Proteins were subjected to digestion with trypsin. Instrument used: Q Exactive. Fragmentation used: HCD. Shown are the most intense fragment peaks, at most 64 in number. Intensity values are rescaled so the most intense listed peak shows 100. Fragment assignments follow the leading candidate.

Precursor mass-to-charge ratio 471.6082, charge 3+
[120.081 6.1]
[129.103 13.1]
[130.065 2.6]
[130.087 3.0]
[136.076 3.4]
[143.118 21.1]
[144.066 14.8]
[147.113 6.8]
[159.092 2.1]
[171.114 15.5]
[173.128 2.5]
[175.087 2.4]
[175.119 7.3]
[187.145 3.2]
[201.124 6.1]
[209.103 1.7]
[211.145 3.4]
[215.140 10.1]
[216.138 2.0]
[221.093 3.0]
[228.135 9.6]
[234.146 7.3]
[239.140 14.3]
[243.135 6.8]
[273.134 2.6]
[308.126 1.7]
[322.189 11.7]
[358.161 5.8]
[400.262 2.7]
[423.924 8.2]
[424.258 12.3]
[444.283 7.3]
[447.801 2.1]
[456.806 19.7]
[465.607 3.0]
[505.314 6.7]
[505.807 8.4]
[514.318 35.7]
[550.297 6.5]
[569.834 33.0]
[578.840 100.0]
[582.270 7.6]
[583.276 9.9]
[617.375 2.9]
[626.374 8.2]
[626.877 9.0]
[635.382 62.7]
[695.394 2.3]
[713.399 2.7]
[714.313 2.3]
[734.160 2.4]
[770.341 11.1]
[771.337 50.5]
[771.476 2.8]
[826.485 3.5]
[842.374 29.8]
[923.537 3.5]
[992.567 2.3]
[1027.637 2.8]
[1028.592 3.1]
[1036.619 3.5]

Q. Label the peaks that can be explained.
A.
y1 +K	147.113
y2 +S	234.146
y4 +PL	444.283
y7 2+ +ARK	400.262
y8 2+ +I	456.806
y9 +D	1027.637
y9 2+	514.318
y10 2+ +E	578.840
y11 2+ +I	635.382
y11 3+	423.924
b1 +(+42.01)-T	144.066
y1-H2O	129.103
y1-NH3	130.087
y2-H2O	216.138
y8-H2O 2+	447.801
y9-H2O 2+	505.314
y9-NH3 2+	505.807
y10-H2O 2+	569.834
y11-H2O 2+	626.374
b2-H2O	239.140
precursor-H2O 3+	465.607
internal LS-CO	173.128
internal LS	201.124
internal PL	211.145
internal IE-CO	215.140
internal IE	243.135
internal IED	358.161
y11 3+ iso1	424.258
y11-H2O 2+ iso1	626.877

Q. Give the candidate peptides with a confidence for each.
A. (+42.01)-TIEDIARKPLSK
Match probability: 99%